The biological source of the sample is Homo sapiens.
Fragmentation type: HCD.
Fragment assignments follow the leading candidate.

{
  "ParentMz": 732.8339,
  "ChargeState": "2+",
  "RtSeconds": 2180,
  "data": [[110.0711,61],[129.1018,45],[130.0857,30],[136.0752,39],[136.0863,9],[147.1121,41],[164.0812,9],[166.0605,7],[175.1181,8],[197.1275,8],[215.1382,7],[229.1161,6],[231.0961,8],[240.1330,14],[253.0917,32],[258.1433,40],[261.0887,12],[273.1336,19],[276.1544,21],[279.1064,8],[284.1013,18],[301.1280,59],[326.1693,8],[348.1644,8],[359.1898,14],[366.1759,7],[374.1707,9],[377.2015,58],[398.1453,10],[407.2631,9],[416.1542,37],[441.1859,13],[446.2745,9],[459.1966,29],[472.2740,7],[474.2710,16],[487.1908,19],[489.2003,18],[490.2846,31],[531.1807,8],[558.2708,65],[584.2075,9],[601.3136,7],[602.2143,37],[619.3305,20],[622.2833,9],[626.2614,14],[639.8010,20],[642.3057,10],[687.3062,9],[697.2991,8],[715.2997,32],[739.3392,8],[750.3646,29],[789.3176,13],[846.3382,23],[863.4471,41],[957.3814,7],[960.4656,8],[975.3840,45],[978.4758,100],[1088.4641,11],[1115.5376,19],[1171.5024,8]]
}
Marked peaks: 147.1121 -> y1, 276.1544 -> y2, 377.2015 -> y3, 490.2846 -> y4, 619.3305 -> y5, 750.3646 -> y6, 863.4471 -> y7, 978.4758 -> y8, 1115.5376 -> y9, 558.2708 -> y9²⁺, 639.8010 -> y10²⁺, 487.1908 -> b4, 602.2143 -> b5, 715.2997 -> b6, 846.3382 -> b7, 975.3840 -> b8, 1088.4641 -> b9, 129.1018 -> y1-H2O, 130.0857 -> y1-NH3, 258.1433 -> y2-H2O, 359.1898 -> y3-H2O, 472.2740 -> y4-H2O, 601.3136 -> y5-H2O, 960.4656 -> y8-H2O, 584.2075 -> b5-H2O, 957.3814 -> b8-H2O, 1171.5024 -> b10-H2O, 459.1966 -> a4, 687.3062 -> a6, 197.1275 -> internal-IT-H2O, 215.1382 -> internal-IT, 229.1161 -> internal-DL, 231.0961 -> internal-TE, 253.0917 -> internal-HD, 261.0887 -> internal-ME, 273.1336 -> internal-YH-CO, 301.1280 -> internal-YH, 366.1759 -> internal-HDL, 374.1707 -> internal-LME, 416.1542 -> internal-DYH, 489.2003 -> internal-DLME, 531.1807 -> internal-DYHD, 110.0711 -> Imm-H, 136.0752 -> Imm-Y
Hits:
  ADYHDLMEITEK (high, 99%)
Monoisotopic mass: 1463.6602 Da
Mass error: -4.8 ppm
Protein: Lysine--tRNA ligase (KARS1, Q15046)
Location: 345-356
Observed mass: 1463.653 Da